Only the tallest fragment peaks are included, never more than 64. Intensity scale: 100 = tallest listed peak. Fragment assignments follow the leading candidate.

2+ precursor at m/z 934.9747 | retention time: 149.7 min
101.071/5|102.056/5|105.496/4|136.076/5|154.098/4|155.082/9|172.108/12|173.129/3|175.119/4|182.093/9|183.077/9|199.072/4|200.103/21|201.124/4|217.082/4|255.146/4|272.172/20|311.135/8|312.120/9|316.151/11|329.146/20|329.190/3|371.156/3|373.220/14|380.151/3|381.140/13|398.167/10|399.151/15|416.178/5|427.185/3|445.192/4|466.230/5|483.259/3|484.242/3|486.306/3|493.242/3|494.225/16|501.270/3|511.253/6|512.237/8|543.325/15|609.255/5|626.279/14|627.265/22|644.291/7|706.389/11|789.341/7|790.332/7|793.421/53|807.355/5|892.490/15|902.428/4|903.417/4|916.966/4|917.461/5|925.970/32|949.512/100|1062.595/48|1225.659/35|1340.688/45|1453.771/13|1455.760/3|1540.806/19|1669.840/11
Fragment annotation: y9 (949.512); y7 (793.421); y10 (1062.595); y12 (1340.688); y11 (1225.659); parent-H2O²⁺ (925.970); b6-NH3 (627.265); b2 (200.103); y2 (272.172); b3 (329.146); y14 (1540.806); y5 (543.325); y8 (892.490); b4-NH3 (399.151); y3 (373.220); b6-H2O (626.279); y13 (1453.771); a2 (172.108); int. SLD (316.151); y6 (706.389); y15 (1669.840); b4-H2O (398.167); b2-H2O (182.093); b2-NH3 (183.077); b3-NH3 (312.120); b3-H2O (311.135); b5-NH3 (512.237); b7-NH3 (790.332); b6 (644.291); b7-H2O (789.341); b5-H2O (511.253); a1 (101.071); b4 (416.178); imm Y (136.076); imm E (102.056); b7 (807.355); y1 (175.119); int. ES (217.082); int. ES-H2O (199.072); b8-H2O (902.428); b8-NH3 (903.417); int. SL (201.124); int. ESLD (445.192); y2-NH3 (255.146); int. SL-CO (173.129); y4 (486.306)
Match: QAESLDYLGVSYGLTPR
Posterior probability: 0.99
PTMs: none; Elemental formula: C83H129N21O28; Monoisotopic mass: 1867.9316 Da; Precursor mass error: +1.7 ppm; Source protein: RNA cytidine acetyltransferase (NAT10, A0A8V1A820); Taxon: Gallus gallus; Measured neutral mass: 1867.935 Da; Residues the ladder does not order: Q1-A2

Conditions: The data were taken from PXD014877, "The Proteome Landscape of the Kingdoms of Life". Proteolytic enzyme: trypsin. MS/MS on Q Exactive, fragmentation by HCD.